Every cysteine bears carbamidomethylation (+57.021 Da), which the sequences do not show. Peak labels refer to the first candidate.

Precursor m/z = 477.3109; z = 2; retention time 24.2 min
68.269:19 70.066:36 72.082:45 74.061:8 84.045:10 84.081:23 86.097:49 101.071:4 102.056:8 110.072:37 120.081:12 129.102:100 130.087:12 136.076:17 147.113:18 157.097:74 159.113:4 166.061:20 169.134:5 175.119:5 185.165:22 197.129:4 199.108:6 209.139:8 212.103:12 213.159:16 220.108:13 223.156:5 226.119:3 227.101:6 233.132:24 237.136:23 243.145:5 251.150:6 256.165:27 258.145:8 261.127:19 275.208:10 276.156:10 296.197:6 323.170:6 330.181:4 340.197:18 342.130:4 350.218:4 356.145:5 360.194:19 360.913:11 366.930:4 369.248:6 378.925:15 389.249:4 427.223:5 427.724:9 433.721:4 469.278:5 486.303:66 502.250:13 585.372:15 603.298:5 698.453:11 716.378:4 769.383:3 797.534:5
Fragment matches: imm. P 70.066; imm. V 72.082; imm. K-NH3 84.081; imm. L/I 86.097; a1 129.102; y1-NH3 130.087; y1 147.113; b1 157.097; internal VP-CO 169.134; internal VL-CO 185.165; internal VP 197.129; internal PN 212.103; internal VL 213.159; internal NK 243.145; b2 256.165; y2 275.208; internal PNK 340.197; b3 369.248; y3 389.249; y4-NH3 469.278; y4 486.303; y5 585.372; y6 698.453
Proposed peptide: (carb)-IVLVPNKK, probability 0.99
Formula: C44H80N12O11

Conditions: The origin of the sample is Homo sapiens. The sample: material: lung tissue; clinical group: adjacent non-tumor lung; method: label-free LC-MS/MS, Q Exactive, basic reversed-phase fractionation; fraction: bRPLC fraction 09. Peptides were produced with trypsin as the protease. Fragmentation method: HCD.